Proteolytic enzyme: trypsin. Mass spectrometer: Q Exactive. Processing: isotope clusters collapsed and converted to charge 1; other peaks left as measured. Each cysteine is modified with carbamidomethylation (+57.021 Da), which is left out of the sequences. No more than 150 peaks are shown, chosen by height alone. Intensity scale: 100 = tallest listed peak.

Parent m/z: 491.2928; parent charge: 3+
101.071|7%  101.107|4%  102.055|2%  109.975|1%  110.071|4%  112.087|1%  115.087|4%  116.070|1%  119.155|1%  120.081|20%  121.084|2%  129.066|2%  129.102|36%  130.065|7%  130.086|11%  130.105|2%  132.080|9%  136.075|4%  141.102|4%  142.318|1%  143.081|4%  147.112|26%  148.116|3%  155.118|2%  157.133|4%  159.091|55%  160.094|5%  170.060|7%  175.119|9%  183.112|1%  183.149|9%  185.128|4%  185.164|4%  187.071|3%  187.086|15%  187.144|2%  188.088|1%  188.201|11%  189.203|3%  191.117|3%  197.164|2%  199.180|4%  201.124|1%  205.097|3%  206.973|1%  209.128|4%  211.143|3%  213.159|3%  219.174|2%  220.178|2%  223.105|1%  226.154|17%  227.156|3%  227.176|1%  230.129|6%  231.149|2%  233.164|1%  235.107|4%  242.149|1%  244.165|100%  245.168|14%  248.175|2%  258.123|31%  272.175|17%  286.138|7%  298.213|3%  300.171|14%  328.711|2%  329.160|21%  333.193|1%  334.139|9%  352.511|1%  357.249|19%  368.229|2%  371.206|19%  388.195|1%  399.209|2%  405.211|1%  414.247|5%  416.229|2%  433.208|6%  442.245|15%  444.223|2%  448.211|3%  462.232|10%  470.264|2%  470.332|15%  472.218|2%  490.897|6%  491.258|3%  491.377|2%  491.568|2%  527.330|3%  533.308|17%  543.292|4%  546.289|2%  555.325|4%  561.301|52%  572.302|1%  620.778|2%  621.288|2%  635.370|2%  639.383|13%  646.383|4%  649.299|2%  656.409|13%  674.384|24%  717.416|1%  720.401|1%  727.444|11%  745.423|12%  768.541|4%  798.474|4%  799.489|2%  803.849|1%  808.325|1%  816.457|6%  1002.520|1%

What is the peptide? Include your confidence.
* KFGEVLAAWIIPK, 0.99

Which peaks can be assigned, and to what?
147.112	y1 +K
244.165	y2 +P
357.249	y3 +I
470.332	y4 +I
656.409	y5 +W
328.711	y5++
727.444	y6 +A
333.193	b3 +KFG
462.232	b4 +E
561.301	b5 +V
674.384	b6 +L
745.423	b7 +A
816.457	b8 +A
129.102	y1-H2O
130.086	y1-NH3
226.154	y2-H2O
639.383	y5-NH3
444.223	b4-H2O
223.105	b4-NH3++
543.292	b5-H2O
101.107	a1
248.175	a2
533.308	a5
115.087	int AA-CO
143.081	int AA
157.133	int LA-CO
183.149	int IP-CO
185.128	int LA
185.164	int VL-CO
187.071	int GE
199.180	int II-CO
205.097	int FG
211.143	int IP
213.159	int VL
227.176	int II
230.129	int AW-CO
258.123	int AW
272.175	int WI-CO
286.138	int GEV
300.171	int WI
329.160	int AAW
334.139	int FGE
371.206	int AWI
433.208	int FGEV
442.245	int LAAW
102.055	imm. E
120.081	imm. F
159.091	imm. W
121.084	imm. F 13C
130.105	y1-H2O 13C
148.116	y1 13C
160.094	imm. W 13C
227.156	y2-H2O 13C
245.168	y2 13C

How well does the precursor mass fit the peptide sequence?
Calculated m/z 491.2939 implies an error of -2.2 ppm.